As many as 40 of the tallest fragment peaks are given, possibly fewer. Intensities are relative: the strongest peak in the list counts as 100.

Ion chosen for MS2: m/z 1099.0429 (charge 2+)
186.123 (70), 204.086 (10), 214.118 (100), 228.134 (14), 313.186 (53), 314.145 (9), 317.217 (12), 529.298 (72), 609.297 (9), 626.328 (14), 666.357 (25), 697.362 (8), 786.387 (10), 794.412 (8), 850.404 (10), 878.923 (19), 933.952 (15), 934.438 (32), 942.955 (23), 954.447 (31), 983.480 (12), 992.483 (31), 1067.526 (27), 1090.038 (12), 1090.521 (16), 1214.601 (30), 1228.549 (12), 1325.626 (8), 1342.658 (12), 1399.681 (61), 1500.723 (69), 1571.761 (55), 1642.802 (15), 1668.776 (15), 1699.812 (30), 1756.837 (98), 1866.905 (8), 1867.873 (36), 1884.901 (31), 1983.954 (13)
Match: NVVQGGAATGQFLC[+57.0215]QHPDVAK - 0.99
Mods: carbamidomethylation on C14
Theoretical neutral mass: 2196.0746 Da
Mass error: -1.5 ppm
Intensity explained: 98%
Source protein: 4-trimethylaminobutyraldehyde dehydrogenase (ALDH9A1, P49189)
Protein positions: 207-227
Taxon: Homo sapiens
Precursor neutral mass: 2196.071 Da
Order not fixed by the main ion series: N1-V2, P17-D18, V19-K21
Labelled peaks: 186.123 (a2+) | 214.118 (b2+) | 228.134 (VQ internal) | 313.186 (b3+) | 314.145 (QGGA internal) | 317.217 (y3+) | 529.298 (y5+) | 609.297 (b7-NH3+) | 626.328 (b7+) | 666.357 (y6+) | 697.362 (b8+) | 786.387 (y14++) | 794.412 (y7+) | 850.404 (y16++) | 878.923 (y17++) | 933.952 (y18-H2O++) | 934.438 (y18-NH3++) | 942.955 (y18++) | 954.447 (y8+) | 983.480 (b11+) | 992.483 (y19++) | 1067.526 (y9+) | 1090.038 (parent-H2O++) | 1090.521 (parent-NH3++) | 1214.601 (y10+) | 1325.626 (y11-NH3+) | 1342.658 (y11+) | 1399.681 (y12+) | 1500.723 (y13+) | 1571.761 (y14+) | 1642.802 (y15+) | 1668.776 (b16+) | 1699.812 (y16+) | 1756.837 (y17+) | 1866.905 (y18-H2O+) | 1867.873 (y18-NH3+) | 1884.901 (y18+) | 1983.954 (y19+)

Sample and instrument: The specimen is from Homo sapiens. Dynamic SILAC proteomics measured protein degradation rates in quiescent human primary fibroblasts that were wild type, ATG5 knockout or ATG7 knockout. Cells were labeled with heavy arginine and lysine for 0 to 6 days to compare basal autophagic flux between genotypes. Sample conditions: strain: HCA2-hTert; material: primary fibroblasts; genotype: ATG7 knockout; treatment: heavy SILAC labeling (13C6 Arg, 13C6 Lys); time: 2 days of labeling; medium: SILAC MEM with 15% dialyzed FBS; setting: confluent quiescent culture. The technique used to fragment the peptides was HCD.